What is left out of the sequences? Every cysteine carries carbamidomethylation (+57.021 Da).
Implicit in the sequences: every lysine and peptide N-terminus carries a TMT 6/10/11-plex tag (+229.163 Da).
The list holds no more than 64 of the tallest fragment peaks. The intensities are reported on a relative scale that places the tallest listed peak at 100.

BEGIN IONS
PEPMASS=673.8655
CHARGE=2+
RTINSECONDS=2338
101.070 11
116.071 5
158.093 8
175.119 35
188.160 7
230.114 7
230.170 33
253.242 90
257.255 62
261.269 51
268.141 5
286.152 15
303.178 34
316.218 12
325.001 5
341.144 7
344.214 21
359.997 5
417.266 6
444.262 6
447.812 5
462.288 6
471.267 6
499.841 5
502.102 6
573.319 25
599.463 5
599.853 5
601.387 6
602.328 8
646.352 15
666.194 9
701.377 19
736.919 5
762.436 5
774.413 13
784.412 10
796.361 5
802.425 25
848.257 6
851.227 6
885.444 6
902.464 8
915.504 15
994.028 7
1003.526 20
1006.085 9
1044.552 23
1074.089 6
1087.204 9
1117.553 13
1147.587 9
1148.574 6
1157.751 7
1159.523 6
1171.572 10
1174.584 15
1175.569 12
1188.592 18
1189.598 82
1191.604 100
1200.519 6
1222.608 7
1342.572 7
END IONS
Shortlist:
1. NTQQTLEQR [almost certain]
Monoisotopic mass: 1345.7153 Da; Mass error: +0.9 ppm; Intensity explained: 33%; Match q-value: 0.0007; Species: Mytilus galloprovincialis; Residues the ladder does not order: none
Identified fragments:
175.119  y1
303.178  y2
230.170  whole tag
573.319  b3
802.425  b5
1044.552  b7
344.214  b1
701.377  b4
646.352  y5
915.504  b6
286.152  y2-NH3
774.413  y6
316.218  a1
101.070  imm. Q
784.412  b5-H2O
158.093  y1-NH3
902.464  y7
417.266  a2
885.444  y7-NH3

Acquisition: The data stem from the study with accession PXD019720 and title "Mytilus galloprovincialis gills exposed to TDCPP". Sample source (organism): Mytilus galloprovincialis. The sample: run type: fraction series; material: gills; mixed conditions: control, solvent control (acetone) and TDCPP 10 µg/L at 7 and 28 days; extract: high pH reversed-phase peptide fraction; fraction: fraction 1. Enzyme used for proteolysis: trypsin. Measurements were performed with LTQ Orbitrap Elite as the instrument.